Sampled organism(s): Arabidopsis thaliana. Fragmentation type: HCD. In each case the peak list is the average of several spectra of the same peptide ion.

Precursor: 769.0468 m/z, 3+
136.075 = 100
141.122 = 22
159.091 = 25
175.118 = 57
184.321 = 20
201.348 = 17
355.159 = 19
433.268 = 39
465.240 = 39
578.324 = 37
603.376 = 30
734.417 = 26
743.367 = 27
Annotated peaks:
m/z 136.075: immonium Y
m/z 175.118: y1
m/z 355.159: int PEQ
m/z 433.268: b1
m/z 603.376: b3
m/z 734.417: b4
m/z 743.367: y6
Likeliest peptide: (+304.21)-QIGMFC(+57.02)YSGLTPEQVDR
Match confidence: 0.90
Modifications: an iTRAQ 8-plex tag on the N-terminus and carbamidomethylation on C6
Elemental formula: C93[13C]7H157N26[15N]O31S2
Calculated monoisotopic mass: 2304.1185 Da
Backbone bonds with an ion: 5 of 16